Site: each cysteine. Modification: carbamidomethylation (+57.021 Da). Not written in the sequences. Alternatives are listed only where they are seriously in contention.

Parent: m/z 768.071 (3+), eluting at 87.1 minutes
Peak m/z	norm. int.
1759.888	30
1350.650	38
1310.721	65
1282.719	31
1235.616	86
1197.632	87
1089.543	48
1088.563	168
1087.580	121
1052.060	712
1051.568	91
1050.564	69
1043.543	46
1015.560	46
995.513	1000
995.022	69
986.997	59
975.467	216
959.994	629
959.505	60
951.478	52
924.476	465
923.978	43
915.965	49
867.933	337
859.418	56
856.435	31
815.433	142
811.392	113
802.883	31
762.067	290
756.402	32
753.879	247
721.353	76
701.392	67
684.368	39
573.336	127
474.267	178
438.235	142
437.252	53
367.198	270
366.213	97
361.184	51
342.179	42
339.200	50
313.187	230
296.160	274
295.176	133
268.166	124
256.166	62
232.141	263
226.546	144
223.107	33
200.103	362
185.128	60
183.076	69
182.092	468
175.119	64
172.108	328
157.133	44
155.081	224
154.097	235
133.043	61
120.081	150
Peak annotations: y1 175.119; y2 232.141; y3 361.184; y4 474.267; y5 573.336; y6 701.392; y7 815.433; y8 975.467; y9 1088.563; y10 1235.616; y11 1350.650; y12++ 753.879; y13++ 811.392; y14++ 867.933; y15++ 924.476; y16++ 959.994; y17++ 995.513; y18++ 1052.060; y19++ 1087.580; b2 200.103; b3 313.187; y6-NH3 684.368; y13-NH3++ 802.883; y14-NH3++ 859.418; y15-NH3++ 915.965; y16-NH3++ 951.478; y17-NH3++ 986.997; y18-NH3++ 1043.543; b2-H2O 182.092; b2-NH3 183.076; b3-H2O 295.176; b3-NH3 296.160; b4-H2O 366.213; b4-NH3 367.198; b5-H2O 437.252; b5-NH3 438.235; b10-NH3 1050.564; b11-NH3 1197.632; b12-NH3 1310.721; b15-H2O++ 856.435; a2 172.108; precursor-H2O+++ 762.067; internal-AI-CO 157.133; internal-AI 185.128; internal-AIA 256.166; internal-NQV 342.179; imm. F 120.081; imm. C(cam) 133.043
Suggested sequence: QAIAALIDRDFICNQVLQ(+0.98)GR [about even]; alternatively QALAALIDRDFICNQVLQ(+0.98)GR [about even]
I/L variants: identical fragment masses.
Neutral mass: 2301.191 Da

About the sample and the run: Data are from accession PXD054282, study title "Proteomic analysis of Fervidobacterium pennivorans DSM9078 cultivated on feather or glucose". Source species: Fervidobacterium pennivorans DSM 9078. The peptides come from proteins digested with trypsin. The mass spectrometer used for acquisition was Orbitrap Exploris 480.